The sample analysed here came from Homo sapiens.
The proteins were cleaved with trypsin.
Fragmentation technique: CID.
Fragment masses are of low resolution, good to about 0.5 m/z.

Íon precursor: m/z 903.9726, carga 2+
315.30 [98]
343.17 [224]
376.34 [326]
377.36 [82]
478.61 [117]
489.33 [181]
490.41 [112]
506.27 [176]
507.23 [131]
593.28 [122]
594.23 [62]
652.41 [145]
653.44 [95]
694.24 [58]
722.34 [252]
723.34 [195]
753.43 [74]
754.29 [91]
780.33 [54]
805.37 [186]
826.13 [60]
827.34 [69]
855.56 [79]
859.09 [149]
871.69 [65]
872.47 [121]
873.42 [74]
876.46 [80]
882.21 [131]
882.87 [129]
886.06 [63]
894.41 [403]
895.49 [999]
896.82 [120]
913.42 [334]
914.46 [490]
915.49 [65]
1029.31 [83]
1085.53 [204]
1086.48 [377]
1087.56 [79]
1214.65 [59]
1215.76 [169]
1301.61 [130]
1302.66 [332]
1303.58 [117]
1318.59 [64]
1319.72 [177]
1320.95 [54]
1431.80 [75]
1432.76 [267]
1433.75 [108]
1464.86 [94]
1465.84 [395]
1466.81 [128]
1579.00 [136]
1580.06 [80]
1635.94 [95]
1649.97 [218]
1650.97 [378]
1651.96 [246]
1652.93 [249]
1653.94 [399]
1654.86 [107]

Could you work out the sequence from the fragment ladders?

At charge 2+, a precursor m/z of 903.9726 gives a neutral mass of 1805.931 Da.

y series from the C-terminal end, starting value H2O + H+ (19.018):
y1 376.34: +357.32 = K(+229.16)
y2 489.33: +112.99 = L/I
y3 652.41: +163.08 = Y
y4 753.43: +101.02 = T
y5 913.42: +159.99 = C(+57.02)
y7 1085.53: +172.11 = a gap, perhaps A + T, or D + G
y8 1214.65: +129.12 = E
y9 1301.61: +86.96 = S
Spacing between the final y ion and MH+: 505.33 = a gap, perhaps E + F, or E + M(+15.99), or L/I + Y, after taking off the terminal +229.16

The b ladder begins at 1.007 (a proton) and is read from the N-terminus:
b1 343.17: +342.16 = L/I with the terminal +229.16
b2 506.27: +163.10 = Y
b3 593.28: +87.01 = S
b4 722.34: +129.06 = E
b6 894.41: +172.07 = a gap, perhaps A + T, or D + G
b? 1318.59: +424.18 = an unresolved gap
b? 1431.80: +113.21 = L/I
Mass difference, last b ion to MH+ minus H2O: 357.13 = K(+229.16)

From these steps alone: (+229.16)-LYSE[172.07 Da]C(+57.02)TYLK(+229.16). L stands for leucine or isoleucine, which have the same mass.

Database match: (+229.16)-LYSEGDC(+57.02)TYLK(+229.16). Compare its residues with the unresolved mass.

172.07 = GD (calculated 172.048)
Its calculated mass is 1805.928 Da, and the precursor gives 1805.931.

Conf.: very strong, 99%
Ions assigned: 376.34 = y1; 489.33 = y2; 652.41 = y3; 753.43 = y4; 913.42 = y5; 1085.53 = y7; 1214.65 = y8; 1301.61 = y9; 343.17 = b1; 506.27 = b2; 593.28 = b3; 722.34 = b4; 894.41 = b6; 1318.59 = b9; 1431.80 = b10; 876.46 = b6-H2O; 315.30 = a1; 694.24 = a4; 377.36 = y1 M+1; 594.23 = b3 M+1